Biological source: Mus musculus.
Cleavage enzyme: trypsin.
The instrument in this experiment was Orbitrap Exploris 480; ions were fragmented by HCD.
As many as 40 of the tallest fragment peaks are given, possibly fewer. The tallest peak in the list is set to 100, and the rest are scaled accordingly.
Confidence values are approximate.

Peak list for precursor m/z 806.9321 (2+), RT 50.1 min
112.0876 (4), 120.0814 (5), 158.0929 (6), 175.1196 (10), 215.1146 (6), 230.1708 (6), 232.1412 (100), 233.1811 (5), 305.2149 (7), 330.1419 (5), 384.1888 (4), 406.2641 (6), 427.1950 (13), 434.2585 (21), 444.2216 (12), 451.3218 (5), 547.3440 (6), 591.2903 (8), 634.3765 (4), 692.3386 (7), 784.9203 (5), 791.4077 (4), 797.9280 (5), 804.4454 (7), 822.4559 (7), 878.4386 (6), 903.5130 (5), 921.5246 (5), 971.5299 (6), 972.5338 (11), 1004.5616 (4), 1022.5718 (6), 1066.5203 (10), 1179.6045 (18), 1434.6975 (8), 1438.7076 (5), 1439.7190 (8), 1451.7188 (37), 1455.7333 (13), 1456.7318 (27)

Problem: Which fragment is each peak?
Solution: y1 +R at 175.1196 | y2 +G at 232.1412 | y4 +PD at 444.2216 | y5 +F at 591.2903 | y6 +T at 692.3386 | y7 +V at 791.4077 | y8 +S at 878.4386 | y10 +ST at 1066.5203 | y11 +L at 1179.6045 | b1 +[TMTpro]-E at 434.2585 | b2 +L at 547.3440 | b3 +S at 634.3765 | b5 +TS at 822.4559 | b6 +V at 921.5246 | b7 +T at 1022.5718 | y1-NH3 at 158.0929 | y2-NH3 at 215.1146 | y3-NH3 at 330.1419 | y4-NH3 at 427.1950 | b5-H2O at 804.4454 | b6-H2O at 903.5130 | b7-H2O at 1004.5616 | a1 at 406.2641 | p-H2O++ at 797.9280 | immonium R-NH3 at 112.0876 | immonium F at 120.0814 | cleaved tag at 305.2149

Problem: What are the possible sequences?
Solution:
#1 [TMTpro]-ELSTSVTFPDGR	99%

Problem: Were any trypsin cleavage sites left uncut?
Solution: No site was missed.